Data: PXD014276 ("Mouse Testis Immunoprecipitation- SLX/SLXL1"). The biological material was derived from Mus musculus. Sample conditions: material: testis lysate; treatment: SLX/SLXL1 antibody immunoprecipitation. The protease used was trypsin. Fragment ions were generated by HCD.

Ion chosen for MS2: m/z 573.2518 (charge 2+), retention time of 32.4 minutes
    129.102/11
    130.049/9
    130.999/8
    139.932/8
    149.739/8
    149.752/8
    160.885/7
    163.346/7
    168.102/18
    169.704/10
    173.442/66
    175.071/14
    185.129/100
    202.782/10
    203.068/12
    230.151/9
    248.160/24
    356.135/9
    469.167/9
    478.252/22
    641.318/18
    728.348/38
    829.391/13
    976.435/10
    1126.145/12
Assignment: DSNTSYTETK, confident
Chemical formula: C46H72N12O22
Monoisotopic mass: 1144.4884 Da
Backbone bonds with an ion: 6 of 9
From protein: Apoptotic chromatin condensation inducer in the nucleus (Acin1, Q9JIX8)
Precursor neutral mass: 1144.489 Da
Fragment assignments:
    129.102/11 (y1-H2O)
    130.049/9 (n/a)
    130.999/8 (n/a)
    139.932/8 (n/a)
    149.739/8 (n/a)
    149.752/8 (n/a)
    160.885/7 (n/a)
    163.346/7 (n/a)
    168.102/18 (n/a)
    169.704/10 (n/a)
    173.442/66 (n/a)
    175.071/14 (a2)
    185.129/100 (n/a)
    202.782/10 (n/a)
    203.068/12 (b2)
    230.151/9 (y2-H2O)
    248.160/24 (y2)
    356.135/9 (n/a)
    469.167/9 (n/a)
    478.252/22 (y4)
    641.318/18 (y5)
    728.348/38 (y6)
    829.391/13 (y7)
    976.435/10 (n/a)
    1126.145/12 (n/a)